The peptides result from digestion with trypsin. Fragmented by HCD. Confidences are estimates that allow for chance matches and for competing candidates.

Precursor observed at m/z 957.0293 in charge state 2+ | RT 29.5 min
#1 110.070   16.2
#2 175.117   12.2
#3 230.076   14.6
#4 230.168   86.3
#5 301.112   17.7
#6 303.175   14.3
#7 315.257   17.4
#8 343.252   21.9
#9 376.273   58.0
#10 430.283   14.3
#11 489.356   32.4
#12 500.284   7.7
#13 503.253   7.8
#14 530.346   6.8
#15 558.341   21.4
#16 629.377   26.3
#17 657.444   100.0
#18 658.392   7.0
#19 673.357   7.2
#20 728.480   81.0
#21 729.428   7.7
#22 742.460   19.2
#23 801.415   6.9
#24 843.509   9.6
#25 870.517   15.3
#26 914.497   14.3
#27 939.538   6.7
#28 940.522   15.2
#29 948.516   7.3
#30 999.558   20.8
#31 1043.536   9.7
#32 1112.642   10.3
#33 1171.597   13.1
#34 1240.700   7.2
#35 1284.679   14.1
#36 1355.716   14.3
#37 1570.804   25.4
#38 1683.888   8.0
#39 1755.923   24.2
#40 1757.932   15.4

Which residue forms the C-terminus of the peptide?
Residue: arginine (R).

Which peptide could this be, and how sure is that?
[TMT6plex]-LSQALQELQAVAEAGR
Confidence: almost certain

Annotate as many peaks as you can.
| m/z | ion |
|---|---|
| 175.117 | y1 |
| 230.168 | whole tag |
| 303.175 | y3 |
| 315.257 | a1 |
| 343.252 | b1 |
| 430.283 | b2 |
| 503.253 | y5 |
| 530.346 | a3 |
| 558.341 | b3 |
| 629.377 | b4 |
| 673.357 | y7 |
| 742.460 | b5 |
| 801.415 | y8 |
| 870.517 | b6 |
| 914.497 | y9 |
| 948.516 | prec-NH3^2+ |
| 999.558 | b7 |
| 1043.536 | y10 |
| 1112.642 | b8 |
| 1171.597 | y11 |
| 1240.700 | b9 |
| 1284.679 | y12 |
| 1355.716 | y13 |
| 1570.804 | y15 |

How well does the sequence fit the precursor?
From the calculated m/z, 957.0363, an error of -7.3 ppm follows.